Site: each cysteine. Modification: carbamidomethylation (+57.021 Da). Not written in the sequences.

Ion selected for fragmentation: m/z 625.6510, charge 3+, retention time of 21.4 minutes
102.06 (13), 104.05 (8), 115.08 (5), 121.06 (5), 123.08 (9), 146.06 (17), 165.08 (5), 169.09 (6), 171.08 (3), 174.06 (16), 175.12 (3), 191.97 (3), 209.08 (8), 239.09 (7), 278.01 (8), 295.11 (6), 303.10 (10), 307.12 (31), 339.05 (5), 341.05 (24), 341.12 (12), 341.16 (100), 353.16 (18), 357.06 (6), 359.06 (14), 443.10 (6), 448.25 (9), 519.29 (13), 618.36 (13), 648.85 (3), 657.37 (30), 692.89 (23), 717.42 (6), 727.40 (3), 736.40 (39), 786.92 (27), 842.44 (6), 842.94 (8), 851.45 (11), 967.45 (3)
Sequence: [+42.0106]-METSAPRAGSQVVATTAR [99%]
Modifications: acetylation on the N-terminus | Elemental formula: C76H131N25O28S | Calculated monoisotopic mass: 1873.9316 Da | Precursor error: -0.2 ppm | Matched intensity: 48% | Bonds covered: 10 of 17 | Source protein: FUN14 domain-containing protein 2 (FUNDC2, Q9BWH2) | Position in protein: 1-18 | Species: Homo sapiens | Neutral mass: 1873.931 Da | Residues whose order the peaks leave open: P6-Q11, T15-A17
Ions assigned: 102.06 (imm(E)) | 104.05 (imm(M)) | 146.06 (a1+) | 174.06 (b1+) | 175.12 (y1+) | 303.10 (b2+) | 448.25 (y4+) | 519.29 (y5+) | 618.36 (y6+) | 648.85 (y13-NH3++) | 657.37 (y13++) | 692.89 (y14++) | 717.42 (y7+) | 727.40 (y15-H2O++) | 736.40 (y15++) | 786.92 (y16++) | 842.44 (y17-H2O++) | 842.94 (y17-NH3++) | 851.45 (y17++)

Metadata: In terms of species, the sample is from Homo sapiens. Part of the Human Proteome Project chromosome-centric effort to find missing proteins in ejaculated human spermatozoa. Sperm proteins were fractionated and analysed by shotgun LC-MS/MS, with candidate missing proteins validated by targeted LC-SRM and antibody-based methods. The sample: material: ejaculated spermatozoa. The digesting enzyme was trypsin. Spectra were acquired by HCD fragmentation.